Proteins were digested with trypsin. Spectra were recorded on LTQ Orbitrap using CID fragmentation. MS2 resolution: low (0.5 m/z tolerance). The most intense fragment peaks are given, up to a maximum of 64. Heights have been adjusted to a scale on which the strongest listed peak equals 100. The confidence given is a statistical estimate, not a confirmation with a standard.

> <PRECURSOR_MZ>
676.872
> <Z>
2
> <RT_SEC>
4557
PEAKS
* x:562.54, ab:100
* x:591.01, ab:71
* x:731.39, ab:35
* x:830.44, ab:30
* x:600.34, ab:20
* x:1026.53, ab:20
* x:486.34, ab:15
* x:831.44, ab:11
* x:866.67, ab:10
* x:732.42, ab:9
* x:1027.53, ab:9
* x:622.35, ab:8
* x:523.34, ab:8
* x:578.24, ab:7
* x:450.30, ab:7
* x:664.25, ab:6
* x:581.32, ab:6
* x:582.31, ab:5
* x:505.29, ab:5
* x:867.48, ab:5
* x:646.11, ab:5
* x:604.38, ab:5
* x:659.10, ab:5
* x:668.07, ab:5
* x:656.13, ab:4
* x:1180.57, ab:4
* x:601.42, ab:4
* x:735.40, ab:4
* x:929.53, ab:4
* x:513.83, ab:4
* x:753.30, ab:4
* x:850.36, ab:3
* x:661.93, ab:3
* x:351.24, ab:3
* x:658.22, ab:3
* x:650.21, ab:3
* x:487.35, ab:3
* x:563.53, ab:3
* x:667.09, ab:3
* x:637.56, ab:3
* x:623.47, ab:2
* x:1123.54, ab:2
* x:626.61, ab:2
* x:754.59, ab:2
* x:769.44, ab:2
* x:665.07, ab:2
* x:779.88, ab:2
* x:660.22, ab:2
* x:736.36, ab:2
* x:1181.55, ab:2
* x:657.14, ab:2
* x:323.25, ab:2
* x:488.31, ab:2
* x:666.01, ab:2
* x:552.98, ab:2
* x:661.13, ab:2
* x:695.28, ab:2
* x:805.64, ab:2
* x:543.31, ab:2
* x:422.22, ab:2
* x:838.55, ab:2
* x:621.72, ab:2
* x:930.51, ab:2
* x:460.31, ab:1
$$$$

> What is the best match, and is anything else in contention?
* TAGPPVVMNPITR - almost certain, 99%

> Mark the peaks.
m/z 486.34: y(4)
m/z 487.35: y(4) isotope
m/z 505.29: b(6)-H2O
m/z 513.83: y(9) 2+
m/z 523.34: b(6)
m/z 562.54: y(10) 2+
m/z 591.01: y(11) 2+
m/z 600.34: y(5)
m/z 601.42: y(5) isotope
m/z 604.38: b(7)-H2O
m/z 622.35: b(7)
m/z 623.47: b(7) isotope
m/z 731.39: y(6)
m/z 732.42: y(6) isotope
m/z 735.40: b(8)-H2O
m/z 736.36: b(8)-H2O isotope
m/z 753.30: b(8)
m/z 830.44: y(7)
m/z 831.44: y(7) isotope
m/z 850.36: b(9)-NH3
m/z 867.48: b(9)
m/z 929.53: y(8)
m/z 930.51: y(8) isotope
m/z 1026.53: y(9)
m/z 1027.53: y(9) isotope
m/z 1123.54: y(10)
m/z 1180.57: y(11)
m/z 1181.55: y(11) isotope